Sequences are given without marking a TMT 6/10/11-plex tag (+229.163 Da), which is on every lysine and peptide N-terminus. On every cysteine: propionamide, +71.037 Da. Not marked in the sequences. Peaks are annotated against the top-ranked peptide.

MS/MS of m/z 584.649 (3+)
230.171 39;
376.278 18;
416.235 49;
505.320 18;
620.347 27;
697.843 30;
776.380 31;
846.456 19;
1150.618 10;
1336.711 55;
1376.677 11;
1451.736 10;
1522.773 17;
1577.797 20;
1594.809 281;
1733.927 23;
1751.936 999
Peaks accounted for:
y(1) +K	376.278
y(2) +E	505.320
y(3) +D	620.347
y(9)	1336.711
y(10) +D	1451.736
b(2) +AD	416.235
b(5) +WSS	776.380
b(10)	1376.677
y(5)-NH3	846.456
precursor	1751.936
cleaved tag	230.171
Best hit: ADWSSLSRDEK
Probability correct: 90%
PTMs: only the fixed ones | Molecular formula: C70[13C]8H124N18[15N]2O25 | Theoretical neutral mass: 1750.9256 Da | Matched intensity: 77% | Protein match: Cytochrome c oxidase subunit 4 isoform 1, mitochondrial (Cox4i1, P19783) | Protein positions: 68-78 | Species: Mus musculus

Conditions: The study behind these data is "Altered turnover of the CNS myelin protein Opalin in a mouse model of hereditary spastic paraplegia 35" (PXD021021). The material is from Mus musculus. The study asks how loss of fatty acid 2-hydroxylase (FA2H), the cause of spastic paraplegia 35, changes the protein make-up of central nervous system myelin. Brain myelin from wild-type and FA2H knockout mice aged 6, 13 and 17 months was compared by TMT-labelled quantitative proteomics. Recorded for this sample: material: brain myelin; mixed conditions: wild type and FA2H knockout at 6, 13 and 17 months. Peptides were generated by digestion with trypsin. Mass spectrometer used: LTQ Orbitrap Velos. Fragment peaks have been charge-reduced to 1+ wherever their charge could be determined.